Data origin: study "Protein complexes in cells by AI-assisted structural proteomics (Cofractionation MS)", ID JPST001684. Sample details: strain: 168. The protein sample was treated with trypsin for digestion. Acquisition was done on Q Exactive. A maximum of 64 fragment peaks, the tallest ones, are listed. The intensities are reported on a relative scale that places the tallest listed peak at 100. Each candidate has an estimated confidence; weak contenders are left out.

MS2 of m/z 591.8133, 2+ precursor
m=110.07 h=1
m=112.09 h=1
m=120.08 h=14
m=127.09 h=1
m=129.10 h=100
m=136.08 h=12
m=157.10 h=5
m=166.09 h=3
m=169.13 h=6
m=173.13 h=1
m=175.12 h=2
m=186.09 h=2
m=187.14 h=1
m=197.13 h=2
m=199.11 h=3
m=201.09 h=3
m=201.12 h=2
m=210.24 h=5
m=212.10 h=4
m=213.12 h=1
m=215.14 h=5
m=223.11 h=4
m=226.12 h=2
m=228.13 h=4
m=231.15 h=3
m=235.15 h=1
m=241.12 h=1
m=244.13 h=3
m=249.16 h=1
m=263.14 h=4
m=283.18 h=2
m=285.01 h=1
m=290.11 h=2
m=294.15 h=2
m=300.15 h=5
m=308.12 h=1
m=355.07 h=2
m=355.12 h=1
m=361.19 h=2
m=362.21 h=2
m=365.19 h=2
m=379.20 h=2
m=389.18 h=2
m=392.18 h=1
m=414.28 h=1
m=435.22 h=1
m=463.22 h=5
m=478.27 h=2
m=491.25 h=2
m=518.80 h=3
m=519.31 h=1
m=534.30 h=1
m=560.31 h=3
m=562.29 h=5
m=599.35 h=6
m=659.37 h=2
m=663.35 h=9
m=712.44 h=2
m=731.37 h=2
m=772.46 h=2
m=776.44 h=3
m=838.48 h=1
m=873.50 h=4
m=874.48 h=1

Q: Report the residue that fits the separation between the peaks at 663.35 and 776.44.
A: That is a gap of 113.09, so it matches leucine or isoleucine (L/I) (residue mass 113.08).

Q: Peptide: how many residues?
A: 11 residues.

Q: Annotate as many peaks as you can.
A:
mz,ion
129.10,a2+
136.08,imm(Y)
157.10,b2+
186.09,internal GQ
226.12,b3-H2O+
244.13,b3+
290.11,internal GSY-H2O
294.15,y2+
308.12,internal GSY
365.19,y3+
389.18,b4-H2O+
414.28,y4-CH4SO+
478.27,y4+
599.35,y6-CH4SO+
663.35,y6+
776.44,y7+

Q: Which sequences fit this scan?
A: VGSYIGQLAM(+15.99)K
Confidence in the match: secure, 99%
Close rivals: none

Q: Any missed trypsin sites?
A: Missed cleavages: none.